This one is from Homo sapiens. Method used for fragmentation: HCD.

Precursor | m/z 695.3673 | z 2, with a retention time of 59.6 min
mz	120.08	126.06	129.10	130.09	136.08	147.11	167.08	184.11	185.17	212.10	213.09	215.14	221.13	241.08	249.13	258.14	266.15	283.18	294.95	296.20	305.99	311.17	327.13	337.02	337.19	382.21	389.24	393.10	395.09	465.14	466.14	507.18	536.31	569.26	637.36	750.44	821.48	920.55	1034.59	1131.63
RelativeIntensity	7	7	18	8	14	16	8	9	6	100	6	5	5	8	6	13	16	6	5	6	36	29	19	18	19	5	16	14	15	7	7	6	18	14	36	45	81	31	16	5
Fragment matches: [(147.11, "y1"), (389.24, "y3"), (536.31, "y4"), (637.36, "y5"), (750.44, "y6"), (821.48, "y7"), (920.55, "y8"), (1034.59, "y9"), (569.26, "b5"), (129.10, "y1-H2O"), (130.09, "y1-NH3"), (258.14, "y2-H2O"), (241.08, "b2-H2O"), (184.11, "PN-CO internal"), (212.10, "PN internal"), (213.09, "DP internal"), (215.14, "LT internal"), (221.13, "TF-CO internal"), (249.13, "TF internal"), (311.17, "PNV internal"), (327.13, "DPN internal"), (382.21, "PNVA internal"), (120.08, "immonium F")]
Sequence: (+42.01)-TDPNVALTFLEK - 99%
Elemental formula: C63H100N14O21
Theoretical neutral mass: 1388.7187 Da
Precursor mass error: +0.9 ppm
Bond coverage: 8 of 11
Precursor neutral mass: 1388.720 Da
Order not fixed by the main ion series: T1-P3, L10-E11